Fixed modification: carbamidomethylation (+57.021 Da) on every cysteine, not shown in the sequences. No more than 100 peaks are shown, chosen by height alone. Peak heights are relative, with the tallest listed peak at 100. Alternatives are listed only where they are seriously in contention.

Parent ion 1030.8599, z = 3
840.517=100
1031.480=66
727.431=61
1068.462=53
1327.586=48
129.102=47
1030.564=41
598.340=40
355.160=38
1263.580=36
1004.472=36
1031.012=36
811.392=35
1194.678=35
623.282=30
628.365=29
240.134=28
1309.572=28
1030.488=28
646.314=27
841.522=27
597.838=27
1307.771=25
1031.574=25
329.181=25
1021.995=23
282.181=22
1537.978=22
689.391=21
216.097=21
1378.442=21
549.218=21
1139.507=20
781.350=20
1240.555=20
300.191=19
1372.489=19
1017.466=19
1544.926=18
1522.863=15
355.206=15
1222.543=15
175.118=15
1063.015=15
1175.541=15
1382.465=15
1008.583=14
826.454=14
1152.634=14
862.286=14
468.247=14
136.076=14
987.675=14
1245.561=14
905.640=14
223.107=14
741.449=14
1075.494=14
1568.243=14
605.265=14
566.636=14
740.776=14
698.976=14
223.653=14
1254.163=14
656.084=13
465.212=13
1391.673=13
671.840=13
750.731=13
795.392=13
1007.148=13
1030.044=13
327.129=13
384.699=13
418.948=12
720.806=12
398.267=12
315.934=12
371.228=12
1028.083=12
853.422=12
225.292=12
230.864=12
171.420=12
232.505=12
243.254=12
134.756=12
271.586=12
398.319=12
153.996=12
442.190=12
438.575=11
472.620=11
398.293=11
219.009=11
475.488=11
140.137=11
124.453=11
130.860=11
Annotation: 465.212 y(4), 623.282 y(6) +GT, 781.350 y(8) +AS, 1068.462 y(11) +GTE, 1139.507 y(12) +A, 1240.555 y(13) +T, 1327.586 y(14) +S, 300.191 b(3) +VSL, 371.228 b(4) +A, 628.365 b(6) +EK, 727.431 b(7) +V, 840.517 b(8) +I, 1194.678 b(12), 597.838 b(12)(2+), 1307.771 b(13) +L, 1522.863 b(15) +SQ, 129.102 y(1)-H2O, 605.265 y(6)-H2O, 646.314 y(7)-CH4SO, 1075.494 y(12)-CH4SO, 1222.543 y(13)-H2O, 1263.580 y(14)-CH4SO, 1309.572 y(14)-H2O, 282.181 b(3)-H2O, 689.391 b(14)-NH3(2+), 1254.163 b(26)-H2O(2+), 216.097 internal ASG, 240.134 internal PAA, 329.181 internal AEK, 355.160 internal PAAD, 468.247 internal PAADL, 841.522 b(8) M+1
Ranked matches:
1) VSLAEKVIPAADLSQQISTAGTEASGTGNM[Oxidation]K: confident
Modifications: oxidation on M30; Calculated mass: 3089.5551 Da; Matched intensity: 45%; Protein: Glycogen phosphorylase, brain form (PYGB, P11216); Organism: Homo sapiens; Precursor neutral mass: 3089.558 Da

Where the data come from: The sample under study is from Homo sapiens. Protein cleavage by trypsin. Tandem mass spectra were obtained by HCD.